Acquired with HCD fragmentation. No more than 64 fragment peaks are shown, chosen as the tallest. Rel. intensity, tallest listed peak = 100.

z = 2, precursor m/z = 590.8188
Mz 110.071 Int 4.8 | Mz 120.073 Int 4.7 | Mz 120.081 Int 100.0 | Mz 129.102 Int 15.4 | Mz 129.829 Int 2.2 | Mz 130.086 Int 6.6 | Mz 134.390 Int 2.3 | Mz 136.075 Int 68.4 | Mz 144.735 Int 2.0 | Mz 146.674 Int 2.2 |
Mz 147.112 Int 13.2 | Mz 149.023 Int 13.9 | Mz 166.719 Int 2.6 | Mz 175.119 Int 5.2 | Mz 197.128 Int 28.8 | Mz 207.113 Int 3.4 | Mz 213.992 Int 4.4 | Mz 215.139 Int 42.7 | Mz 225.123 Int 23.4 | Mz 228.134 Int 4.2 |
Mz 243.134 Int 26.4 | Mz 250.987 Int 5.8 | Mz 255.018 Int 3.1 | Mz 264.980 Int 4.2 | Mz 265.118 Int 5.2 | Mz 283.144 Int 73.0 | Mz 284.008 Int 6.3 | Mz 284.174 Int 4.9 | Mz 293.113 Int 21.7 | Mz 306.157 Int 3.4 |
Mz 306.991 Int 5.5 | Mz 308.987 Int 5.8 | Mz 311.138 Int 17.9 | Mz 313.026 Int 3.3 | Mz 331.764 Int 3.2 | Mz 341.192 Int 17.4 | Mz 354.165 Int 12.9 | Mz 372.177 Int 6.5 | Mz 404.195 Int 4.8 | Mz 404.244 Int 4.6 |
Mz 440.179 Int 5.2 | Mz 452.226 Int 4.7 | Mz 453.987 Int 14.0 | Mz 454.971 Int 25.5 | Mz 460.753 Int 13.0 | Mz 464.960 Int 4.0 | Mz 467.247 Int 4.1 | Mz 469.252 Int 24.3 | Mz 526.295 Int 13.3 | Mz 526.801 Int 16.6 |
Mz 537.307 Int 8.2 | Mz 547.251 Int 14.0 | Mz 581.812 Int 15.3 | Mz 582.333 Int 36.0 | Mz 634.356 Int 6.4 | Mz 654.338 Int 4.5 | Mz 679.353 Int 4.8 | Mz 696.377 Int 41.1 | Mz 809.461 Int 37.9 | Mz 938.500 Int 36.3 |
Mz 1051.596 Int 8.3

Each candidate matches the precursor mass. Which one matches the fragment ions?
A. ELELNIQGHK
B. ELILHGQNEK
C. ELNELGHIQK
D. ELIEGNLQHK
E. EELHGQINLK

A

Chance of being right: 0.99
Peak assignments: 110.071 = Imm-H, 129.102 = y1-H2O+, 130.086 = y1-NH3+, 147.112 = y1+, 215.139 = a2+, 225.123 = b2-H2O+, 228.134 = LN internal, 243.134 = b2+, 284.174 = y2+, 341.192 = y3+, 354.165 = b3-H2O+, 372.177 = b3+, 452.226 = y4-NH3+, 460.753 = y8-H2O++, 467.247 = b4-H2O+, 469.252 = y4+, 526.295 = y9++, 526.801 = y9++ M+1, 581.812 = p-H2O++, 582.333 = y5+, 679.353 = y6-NH3+, 696.377 = y6+, 809.461 = y7+, 938.500 = y8+, 1051.596 = y9+